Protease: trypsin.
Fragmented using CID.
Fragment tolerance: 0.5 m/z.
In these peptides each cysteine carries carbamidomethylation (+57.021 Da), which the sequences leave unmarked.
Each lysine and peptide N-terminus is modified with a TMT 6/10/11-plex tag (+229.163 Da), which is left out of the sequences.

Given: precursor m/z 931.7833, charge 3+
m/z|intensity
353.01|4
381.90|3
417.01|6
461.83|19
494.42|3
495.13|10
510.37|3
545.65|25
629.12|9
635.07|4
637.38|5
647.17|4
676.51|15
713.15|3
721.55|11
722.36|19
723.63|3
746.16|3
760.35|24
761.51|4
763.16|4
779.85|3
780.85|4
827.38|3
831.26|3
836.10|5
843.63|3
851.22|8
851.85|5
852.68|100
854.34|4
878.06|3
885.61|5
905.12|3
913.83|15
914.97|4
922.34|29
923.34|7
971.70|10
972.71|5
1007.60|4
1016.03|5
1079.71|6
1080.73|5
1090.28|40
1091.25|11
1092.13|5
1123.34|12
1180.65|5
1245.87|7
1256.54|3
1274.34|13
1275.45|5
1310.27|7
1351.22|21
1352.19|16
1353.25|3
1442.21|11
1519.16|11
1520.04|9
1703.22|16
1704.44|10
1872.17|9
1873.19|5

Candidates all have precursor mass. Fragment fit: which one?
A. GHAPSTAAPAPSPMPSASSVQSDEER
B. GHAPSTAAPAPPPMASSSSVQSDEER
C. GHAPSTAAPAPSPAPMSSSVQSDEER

Choose C, GHAPSTAAPAPSPAPMSSSVQSDEER. In terms of matched b and y ions, the counts are 27 for A, 23 for B and 29 for C.

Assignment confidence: 0.99
Peak annotations: y5 = 635.07 | y6 = 763.16 | y10 = 1123.34 | y12 = 1351.22 | y12++ = 676.51 | y14++ = 760.35 | y16++ = 852.68 | y19++ = 971.70 | b3 = 495.13 | b7 = 851.22 | b8 = 922.34 | b8++ = 461.83 | b9++ = 510.37 | b10 = 1090.28 | b10++ = 545.65 | b12 = 1274.34 | b14++ = 722.36 | b20++ = 1016.03 | b25++ = 1310.27 | y6-NH3 = 746.16 | b12-H2O = 1256.54 | b18-H2O++ = 913.83 | b8 iso1 = 923.34 | b10 iso1 = 1091.25 | b12 iso1 = 1275.45 | y12 iso1 = 1352.19